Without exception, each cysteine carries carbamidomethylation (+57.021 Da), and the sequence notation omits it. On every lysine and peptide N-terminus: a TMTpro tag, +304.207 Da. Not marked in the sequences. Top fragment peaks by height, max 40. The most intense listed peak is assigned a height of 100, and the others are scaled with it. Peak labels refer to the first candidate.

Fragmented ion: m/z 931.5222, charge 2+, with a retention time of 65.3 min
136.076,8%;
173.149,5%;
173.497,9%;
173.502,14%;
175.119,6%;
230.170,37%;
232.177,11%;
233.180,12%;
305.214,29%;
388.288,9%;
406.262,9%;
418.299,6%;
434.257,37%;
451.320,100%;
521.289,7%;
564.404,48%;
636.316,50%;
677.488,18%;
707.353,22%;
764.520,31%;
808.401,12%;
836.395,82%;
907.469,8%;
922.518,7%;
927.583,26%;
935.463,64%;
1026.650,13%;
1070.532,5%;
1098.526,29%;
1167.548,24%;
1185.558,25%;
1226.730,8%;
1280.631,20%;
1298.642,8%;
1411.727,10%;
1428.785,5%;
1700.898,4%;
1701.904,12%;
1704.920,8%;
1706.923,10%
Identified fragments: 451.320 -> y1; 564.404 -> y2; 677.488 -> y3; 764.520 -> y4; 927.583 -> y5; 1026.650 -> y6; 1226.730 -> y8; 1428.785 -> y10; 434.257 -> b1; 521.289 -> b2; 636.316 -> b3; 707.353 -> b4; 836.395 -> b5; 935.463 -> b6; 1098.526 -> b7; 1185.558 -> b8; 1298.642 -> b9; 1411.727 -> b10; 1167.548 -> b8-H2O; 1280.631 -> b9-H2O; 406.262 -> a1; 808.401 -> a5; 907.469 -> a6; 1070.532 -> a7; 922.518 -> p-H2O++; 136.076 -> imm(Y); 305.214 -> tag ion
Candidate: ESDAEVYSIIK
Estimated confidence: almost certain
Not ruled out: none found
Modifications: only the fixed ones | Chemical formula: C71[13C]14H138N14[15N]4O27 | Bonds covered: 10 of 10 | Neutral mass: 1861.030 Da | Order taken from the database: none

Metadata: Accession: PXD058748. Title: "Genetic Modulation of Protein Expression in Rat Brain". The sample was sourced from Rattus norvegicus. Experimental condition: material: whole brain. Proteolytic enzyme: trypsin. Data were collected with HCD fragmentation on Orbitrap Fusion.